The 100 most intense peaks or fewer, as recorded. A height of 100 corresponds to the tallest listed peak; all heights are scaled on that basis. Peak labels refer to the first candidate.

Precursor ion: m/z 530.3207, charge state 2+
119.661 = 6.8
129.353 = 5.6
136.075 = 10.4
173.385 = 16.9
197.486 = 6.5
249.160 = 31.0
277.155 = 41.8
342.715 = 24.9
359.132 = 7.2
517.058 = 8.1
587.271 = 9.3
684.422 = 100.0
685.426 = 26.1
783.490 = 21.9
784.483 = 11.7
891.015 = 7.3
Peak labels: 136.075: immonium Y; 249.160: a2+; 277.155: b2+; 342.715: y5++; 684.422: y5+; 685.426: y5+ isotope; 783.490: y6+
Top candidate: YLVPWLLR - probable
Modified residues: none; Theoretical neutral mass: 1058.6277 Da; Mass error: -0.8 ppm; Cleavages seen: 2 of 7; From protein: Nuclease-like domain protein (FEAC_17100, A0A0D8FT77); Location: 282-289

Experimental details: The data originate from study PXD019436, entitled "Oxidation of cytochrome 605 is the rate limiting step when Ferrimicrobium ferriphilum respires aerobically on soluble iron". Derived from Ferrimicrobium acidiphilum DSM 19497. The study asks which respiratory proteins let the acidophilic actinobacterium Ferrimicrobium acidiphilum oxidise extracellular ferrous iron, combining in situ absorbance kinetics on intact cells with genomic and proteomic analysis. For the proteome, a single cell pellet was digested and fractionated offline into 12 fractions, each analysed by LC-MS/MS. The sample was digested using trypsin. Fragmentation was carried out by HCD, with Orbitrap Fusion as the instrument.